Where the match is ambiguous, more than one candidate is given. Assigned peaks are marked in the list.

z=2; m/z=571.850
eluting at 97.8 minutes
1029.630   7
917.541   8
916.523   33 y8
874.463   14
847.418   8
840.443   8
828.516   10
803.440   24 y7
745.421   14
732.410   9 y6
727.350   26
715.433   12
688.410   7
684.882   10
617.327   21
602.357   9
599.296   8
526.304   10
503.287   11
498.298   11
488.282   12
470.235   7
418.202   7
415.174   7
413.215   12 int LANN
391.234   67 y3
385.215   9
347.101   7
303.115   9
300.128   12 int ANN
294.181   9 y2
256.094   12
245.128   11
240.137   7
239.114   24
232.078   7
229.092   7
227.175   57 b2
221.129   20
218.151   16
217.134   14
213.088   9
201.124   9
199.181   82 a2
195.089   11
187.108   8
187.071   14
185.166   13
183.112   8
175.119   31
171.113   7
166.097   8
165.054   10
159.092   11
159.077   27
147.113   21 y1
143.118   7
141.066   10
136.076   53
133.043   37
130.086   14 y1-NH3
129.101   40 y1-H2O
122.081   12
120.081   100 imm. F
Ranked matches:
1. ILLANNIPFK (firm)
Modified residues: none; Monoisotopic mass: 1141.6859 Da; Bond coverage: 6 of 9; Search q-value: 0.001; Taxon: Cupriavidus metallidurans; Precursor neutral mass: 1141.685 Da

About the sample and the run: Taxonomy: Cupriavidus metallidurans CH34. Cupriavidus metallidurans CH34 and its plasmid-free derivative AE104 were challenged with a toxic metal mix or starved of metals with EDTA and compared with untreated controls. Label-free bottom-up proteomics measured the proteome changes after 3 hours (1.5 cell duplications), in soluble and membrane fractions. The sample: medium: Tris-buffered mineral salt medium with sodium gluconate. The peptides result from digestion with trypsin. Run on Orbitrap Exploris 480, fragmented with HCD.